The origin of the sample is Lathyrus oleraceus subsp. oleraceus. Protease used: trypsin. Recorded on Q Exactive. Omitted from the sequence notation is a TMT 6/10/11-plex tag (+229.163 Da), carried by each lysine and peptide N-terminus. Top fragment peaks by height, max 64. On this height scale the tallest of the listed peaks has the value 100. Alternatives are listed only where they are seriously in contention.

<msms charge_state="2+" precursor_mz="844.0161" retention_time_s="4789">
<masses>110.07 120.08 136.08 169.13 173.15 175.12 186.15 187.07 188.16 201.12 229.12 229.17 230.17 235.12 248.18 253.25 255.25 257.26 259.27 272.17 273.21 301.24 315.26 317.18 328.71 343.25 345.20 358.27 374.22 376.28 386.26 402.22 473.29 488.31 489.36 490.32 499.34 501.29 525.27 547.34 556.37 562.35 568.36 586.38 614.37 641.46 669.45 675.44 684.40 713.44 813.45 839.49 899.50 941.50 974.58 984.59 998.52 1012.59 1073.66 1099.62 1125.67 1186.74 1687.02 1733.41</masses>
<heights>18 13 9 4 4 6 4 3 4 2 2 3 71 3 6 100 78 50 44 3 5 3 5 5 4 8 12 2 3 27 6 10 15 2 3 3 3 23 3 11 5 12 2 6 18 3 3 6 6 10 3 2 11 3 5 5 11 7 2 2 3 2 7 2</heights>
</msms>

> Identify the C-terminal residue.
Residue: lysine (K).

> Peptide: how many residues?
It has 11 residues.

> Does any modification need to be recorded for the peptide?
Negative.

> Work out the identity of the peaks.
* 376.28 = y1
* 562.35 = y2
* 675.44 = y3
* 974.58 = y6
* 1073.66 = y7
* 1186.74 = y8
* 345.20 = b1
* 402.22 = b2
* 501.29 = b3
* 614.37 = b4
* 713.44 = b5
* 899.50 = b7
* 1012.59 = b8
* 1125.67 = b9
* 358.27 = y1-18
* 374.22 = a2
* 473.29 = a3
* 586.38 = a4
* 984.59 = a8
* 1687.02 = prec
* 230.17 = tag ion

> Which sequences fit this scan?
  DGVLVEGLLWK - 99%

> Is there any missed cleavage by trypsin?
There are none.

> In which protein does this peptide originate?
Signal peptidase complex subunit 2 (KIW84_021167, A0A9D5B9L4, Pisum sativum), residues 157 to 167.